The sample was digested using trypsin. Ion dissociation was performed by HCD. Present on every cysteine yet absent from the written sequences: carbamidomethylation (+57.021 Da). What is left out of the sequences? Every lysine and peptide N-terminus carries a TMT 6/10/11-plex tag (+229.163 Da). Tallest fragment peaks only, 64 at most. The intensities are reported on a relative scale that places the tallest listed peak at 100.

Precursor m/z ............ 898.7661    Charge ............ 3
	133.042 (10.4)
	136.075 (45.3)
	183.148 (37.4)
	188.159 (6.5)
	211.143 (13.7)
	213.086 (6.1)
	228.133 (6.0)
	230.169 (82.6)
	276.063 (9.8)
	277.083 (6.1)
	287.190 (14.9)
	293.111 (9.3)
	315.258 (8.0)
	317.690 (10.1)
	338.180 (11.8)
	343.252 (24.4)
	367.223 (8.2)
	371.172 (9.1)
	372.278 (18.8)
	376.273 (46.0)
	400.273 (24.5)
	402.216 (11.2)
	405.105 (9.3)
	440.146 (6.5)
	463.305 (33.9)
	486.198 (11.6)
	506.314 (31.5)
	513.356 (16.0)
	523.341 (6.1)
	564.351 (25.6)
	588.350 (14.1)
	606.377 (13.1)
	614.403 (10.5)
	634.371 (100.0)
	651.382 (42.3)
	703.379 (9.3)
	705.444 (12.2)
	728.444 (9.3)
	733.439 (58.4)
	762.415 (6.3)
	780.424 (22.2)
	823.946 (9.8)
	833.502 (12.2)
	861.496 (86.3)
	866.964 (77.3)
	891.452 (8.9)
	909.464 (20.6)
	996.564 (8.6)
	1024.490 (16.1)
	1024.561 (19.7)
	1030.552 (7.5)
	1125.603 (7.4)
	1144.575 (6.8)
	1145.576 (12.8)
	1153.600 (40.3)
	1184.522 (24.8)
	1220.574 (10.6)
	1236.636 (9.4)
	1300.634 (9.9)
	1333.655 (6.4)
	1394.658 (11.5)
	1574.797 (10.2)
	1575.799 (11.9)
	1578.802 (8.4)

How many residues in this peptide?
The peptide is 18 residues long.

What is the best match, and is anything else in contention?
LYQVQYEM(ox)PLCDEESTSK (confidence 99%)

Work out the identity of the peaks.
133.042 -> immonium C(cam) | 136.075 -> immonium Y | 183.148 -> PL-CO internal | 211.143 -> PL internal | 228.133 -> QV internal | 230.169 -> whole tag | 276.063 -> CD internal | 277.083 -> EM(ox) internal | 293.111 -> YE internal | 315.258 -> a1 | 343.252 -> b1 | 371.172 -> PLC internal | 376.273 -> y1 | 405.105 -> CDE internal | 440.146 -> YEM(ox) internal | 463.305 -> y2 | 486.198 -> PLCD internal | 506.314 -> b2 | 564.351 -> y3 | 606.377 -> a3 | 634.371 -> b3 | 651.382 -> y4 | 705.444 -> a4 | 733.439 -> b4 | 762.415 -> y5-H2O | 780.424 -> y5 | 833.502 -> a5 | 861.496 -> b5 | 891.452 -> y6-H2O | 909.464 -> y6 | 996.564 -> a6 | 1024.490 -> y7 | 1024.561 -> b6 | 1125.603 -> a7 | 1153.600 -> b7 | 1184.522 -> y8 | 1236.636 -> b8-CH4SO | 1300.634 -> b8 | 1394.658 -> y10

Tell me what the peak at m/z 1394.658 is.
m/z 1394.658 is due to y10, that is, the last 10 residues (PLCDEESTSK), charge 1+.